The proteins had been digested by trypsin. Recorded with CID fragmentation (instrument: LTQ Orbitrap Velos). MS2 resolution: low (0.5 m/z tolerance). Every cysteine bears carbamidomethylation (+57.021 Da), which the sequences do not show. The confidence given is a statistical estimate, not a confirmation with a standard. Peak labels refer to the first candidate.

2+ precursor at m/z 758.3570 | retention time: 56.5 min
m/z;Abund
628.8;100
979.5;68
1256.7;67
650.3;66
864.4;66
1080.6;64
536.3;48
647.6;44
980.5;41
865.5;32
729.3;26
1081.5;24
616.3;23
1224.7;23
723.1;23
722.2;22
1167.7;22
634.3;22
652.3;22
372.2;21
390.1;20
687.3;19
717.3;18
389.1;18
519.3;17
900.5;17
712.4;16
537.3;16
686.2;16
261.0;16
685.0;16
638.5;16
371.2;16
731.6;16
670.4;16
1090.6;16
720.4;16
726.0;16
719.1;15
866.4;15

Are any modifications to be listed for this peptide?
Nope.

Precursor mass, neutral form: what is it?
(m/z − 1.00728) × 2 = 1514.699 Da.

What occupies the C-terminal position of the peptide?
Lysine, i.e. K.

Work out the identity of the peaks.
261.0 -> y2 +NK | 389.1 -> y3 +Q | 536.3 -> y4 +F | 650.3 -> y5 +N | 864.4 -> y7 +IT | 979.5 -> y8 +D | 1080.6 -> y9 +T | 1167.7 -> y10 +S | 1224.7 -> y11 +G | 685.0 -> y13^2 +GS | 652.3 -> b7 | 866.4 -> b9 +IT | 371.2 -> y3-18 | 372.2 -> y3-17 | 647.6 -> y12-18^2 | 634.3 -> b7-18 | 519.3 -> y4-17 or b6-18 | 865.5 -> y7 iso1 | 1081.5 -> y9 iso1

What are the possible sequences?
FGSGSTDITNFQNK - 99%

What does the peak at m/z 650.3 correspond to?
For m/z 650.3, the assignment is y5: the last 5 residues (NFQNK), charge 1+.

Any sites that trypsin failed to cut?
No, none.

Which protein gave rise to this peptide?
Uncharacterized protein (mhp496, Q600F9, Mesomycoplasma hyopneumoniae), residues 490 to 503.

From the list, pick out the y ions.
y2, y3, y4, y5, y7, y8, y9, y10, y11 and y13.